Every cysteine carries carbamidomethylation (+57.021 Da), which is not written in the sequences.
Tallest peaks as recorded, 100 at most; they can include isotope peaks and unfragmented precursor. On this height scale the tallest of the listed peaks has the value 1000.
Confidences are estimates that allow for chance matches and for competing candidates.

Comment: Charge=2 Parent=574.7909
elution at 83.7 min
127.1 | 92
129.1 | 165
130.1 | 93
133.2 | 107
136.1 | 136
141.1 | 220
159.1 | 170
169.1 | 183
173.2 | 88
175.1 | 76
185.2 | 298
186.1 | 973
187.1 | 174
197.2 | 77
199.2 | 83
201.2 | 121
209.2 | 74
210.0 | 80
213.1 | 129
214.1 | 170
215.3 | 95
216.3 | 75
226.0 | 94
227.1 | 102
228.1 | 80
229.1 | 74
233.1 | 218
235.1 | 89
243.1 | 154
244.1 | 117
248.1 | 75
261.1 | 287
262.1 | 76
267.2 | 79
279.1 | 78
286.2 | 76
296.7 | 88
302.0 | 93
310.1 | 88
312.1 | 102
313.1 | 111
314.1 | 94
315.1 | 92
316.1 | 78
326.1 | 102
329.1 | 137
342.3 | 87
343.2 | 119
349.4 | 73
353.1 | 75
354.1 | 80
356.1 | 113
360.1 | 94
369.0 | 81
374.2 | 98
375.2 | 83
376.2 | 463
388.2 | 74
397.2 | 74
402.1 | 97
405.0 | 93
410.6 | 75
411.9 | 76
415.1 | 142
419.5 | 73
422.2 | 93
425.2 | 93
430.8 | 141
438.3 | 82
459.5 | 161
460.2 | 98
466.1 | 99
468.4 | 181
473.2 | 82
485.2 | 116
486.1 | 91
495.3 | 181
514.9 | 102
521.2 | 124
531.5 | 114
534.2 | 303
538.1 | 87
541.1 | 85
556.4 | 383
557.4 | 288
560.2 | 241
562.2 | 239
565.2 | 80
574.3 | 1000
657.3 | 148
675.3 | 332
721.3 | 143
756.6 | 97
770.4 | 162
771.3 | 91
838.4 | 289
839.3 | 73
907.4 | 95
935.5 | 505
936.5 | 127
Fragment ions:
261.1 y2+
374.2 y3+
560.2 y4+
675.3 y5+
838.4 y6+
935.5 y7+
468.4 y7++
214.1 b2+
129.1 y1-H2O+
243.1 y2-H2O+
657.3 y5-H2O+
197.2 b2-NH3+
186.1 a2+
136.1 Imm-Y
159.1 Imm-W
839.3 y6+ isotope
936.5 y7+ isotope
Call: NVPYDWINK 0.99
Chemical formula: C54H77N13O15 | Precursor mass error: +0.9 ppm | Share of listed intensity explained: 28% | Bonds covered: 6 of 8 | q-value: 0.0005 | Measured neutral mass: 1147.567 Da

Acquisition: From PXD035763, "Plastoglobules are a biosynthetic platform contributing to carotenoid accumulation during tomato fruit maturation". Source organism: Solanum lycopersicum. The sample: strain: Micro-Tom; material: fruit plastoglobules. Digestion enzyme: trypsin. Acquired on Orbitrap Exploris 480. The fragment scans are low resolution (about ±0.5 m/z).